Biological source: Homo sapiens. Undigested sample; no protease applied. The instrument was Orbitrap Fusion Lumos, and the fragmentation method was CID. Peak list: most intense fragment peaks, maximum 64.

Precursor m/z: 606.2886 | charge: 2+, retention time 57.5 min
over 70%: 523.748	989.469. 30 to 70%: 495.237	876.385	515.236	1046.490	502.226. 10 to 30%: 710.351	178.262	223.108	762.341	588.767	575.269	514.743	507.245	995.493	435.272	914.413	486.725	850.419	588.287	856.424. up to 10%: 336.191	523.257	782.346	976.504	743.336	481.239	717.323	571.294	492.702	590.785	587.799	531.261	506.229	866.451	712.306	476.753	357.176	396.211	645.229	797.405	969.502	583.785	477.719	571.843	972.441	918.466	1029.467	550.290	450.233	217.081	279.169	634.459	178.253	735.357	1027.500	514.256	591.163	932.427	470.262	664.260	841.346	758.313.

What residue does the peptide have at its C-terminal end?
F, that is, phenylalanine.

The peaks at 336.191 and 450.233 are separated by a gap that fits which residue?
They sit 114.042 apart, and that matches asparagine (N) (residue mass 114.043).

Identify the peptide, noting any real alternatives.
{"SEERPYNLGF": "99%"}

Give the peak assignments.
y2 = 223.108; y3 = 336.191; y4 = 450.233; y6 = 710.351; y7 = 866.451; y8 = 995.493; b2 = 217.081; b4 = 502.226; b6 = 762.341; b7 = 876.385; b8 = 989.469; b8^2 = 495.237; b9 = 1046.490; b9^2 = 523.748; b8-NH3 = 972.441; b8-NH3^2 = 486.725; b9-NH3 = 1029.467; b9-H2O^2 = 514.743; b9-NH3^2 = 515.236

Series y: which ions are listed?
y2, y3, y4, y6, y7 and y8.

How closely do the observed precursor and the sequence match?
That is an error of +0.7 ppm, since the calculated m/z is 606.2882.